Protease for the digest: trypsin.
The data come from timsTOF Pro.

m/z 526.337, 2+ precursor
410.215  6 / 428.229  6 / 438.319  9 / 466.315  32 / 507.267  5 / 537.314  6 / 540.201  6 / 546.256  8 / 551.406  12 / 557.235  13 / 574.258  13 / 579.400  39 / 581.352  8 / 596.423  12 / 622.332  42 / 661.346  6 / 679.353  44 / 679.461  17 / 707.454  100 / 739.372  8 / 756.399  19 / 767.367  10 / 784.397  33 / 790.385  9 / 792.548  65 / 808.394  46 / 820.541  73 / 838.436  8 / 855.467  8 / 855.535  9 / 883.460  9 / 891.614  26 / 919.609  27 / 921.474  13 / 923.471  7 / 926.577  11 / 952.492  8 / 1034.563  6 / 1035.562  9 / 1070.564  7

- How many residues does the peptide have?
  9 residues long.

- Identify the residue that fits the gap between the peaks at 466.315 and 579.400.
  The spacing comes out at 113.085. That corresponds to leucine or isoleucine (L/I), residue mass 113.084.

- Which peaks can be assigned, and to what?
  [(466.315, "b4"), (579.400, "b5 +L"), (707.454, "b6 +Q"), (820.541, "b7 +L"), (919.609, "b8 +V"), (438.319, "a4"), (551.406, "a5"), (679.461, "a6"), (792.548, "a7"), (891.614, "a8")]

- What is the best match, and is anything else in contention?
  {"RPLVLQLVN": "very strong"}

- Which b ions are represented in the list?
  b4, b5, b6, b7 and b8.

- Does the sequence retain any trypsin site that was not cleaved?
  None present.

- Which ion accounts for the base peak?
  The peak at m/z 707.454 is b6: the first 6 residues (RPLVLQ), charge 1+.